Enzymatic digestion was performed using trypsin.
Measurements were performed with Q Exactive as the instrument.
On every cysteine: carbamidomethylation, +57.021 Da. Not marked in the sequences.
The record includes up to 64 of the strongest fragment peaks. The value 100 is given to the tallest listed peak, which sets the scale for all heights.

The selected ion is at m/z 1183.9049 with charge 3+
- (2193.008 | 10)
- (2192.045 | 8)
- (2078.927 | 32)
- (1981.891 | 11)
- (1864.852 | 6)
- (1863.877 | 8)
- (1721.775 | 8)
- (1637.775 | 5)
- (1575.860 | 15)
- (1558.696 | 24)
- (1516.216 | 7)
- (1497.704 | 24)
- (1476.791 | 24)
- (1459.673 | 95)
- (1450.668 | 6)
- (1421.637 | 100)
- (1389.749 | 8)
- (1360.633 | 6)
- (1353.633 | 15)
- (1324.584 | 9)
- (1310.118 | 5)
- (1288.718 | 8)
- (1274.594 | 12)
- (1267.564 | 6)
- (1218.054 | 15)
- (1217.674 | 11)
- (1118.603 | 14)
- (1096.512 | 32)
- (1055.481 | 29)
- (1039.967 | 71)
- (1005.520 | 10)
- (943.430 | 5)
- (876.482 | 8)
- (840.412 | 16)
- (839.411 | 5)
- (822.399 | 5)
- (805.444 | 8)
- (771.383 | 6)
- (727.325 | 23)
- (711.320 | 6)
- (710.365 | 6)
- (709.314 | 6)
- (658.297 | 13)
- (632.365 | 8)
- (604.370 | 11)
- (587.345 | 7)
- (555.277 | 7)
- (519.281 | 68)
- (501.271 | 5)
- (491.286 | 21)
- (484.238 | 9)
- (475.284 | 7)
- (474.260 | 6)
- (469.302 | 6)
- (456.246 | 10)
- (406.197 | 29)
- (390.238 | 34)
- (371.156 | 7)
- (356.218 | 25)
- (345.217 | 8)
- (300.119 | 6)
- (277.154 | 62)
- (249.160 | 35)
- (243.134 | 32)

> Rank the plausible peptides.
{"LYLEIPDSALAGDLPPYYHPGPDSEEIQYMR": 0.99}

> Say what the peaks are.
1421.637 is y12 | 1459.673 is y26++ | 1039.967 is y17++ | 519.281 is b4 | 277.154 is b2 | 249.160 is a2 | 390.238 is b3 | 1096.512 is y18++ | 2078.927 is y17 | 243.134 is int(LE) | 406.197 is int(YLE) | 1055.481 is y8 | 356.218 is int(LEI) | 1558.696 is y13 | 491.286 is a4 | 1218.054 is y21++ | 1353.633 is y24++ | 658.297 is int(PPYYH) | 1274.594 is y22++ | 604.370 is a5 | 1981.891 is y16 | 484.238 is int(PDSAL) | 1324.584 is y11 | 632.365 is b5 | 1721.775 is y14 | 1516.216 is y27++ | 555.277 is int(PDSALA) | 371.156 is int(PDSA) | 1450.668 is y26-H2O++ | 300.119 is int(PDS) | 711.320 is y12++ | 1267.564 is y10 | 710.365 is y5 | 1310.118 is y23++ | 501.271 is b4-H2O | 839.411 is y6

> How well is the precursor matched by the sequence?
From the calculated m/z, 1183.9009, an error of +3.3 ppm follows.

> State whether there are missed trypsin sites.
None.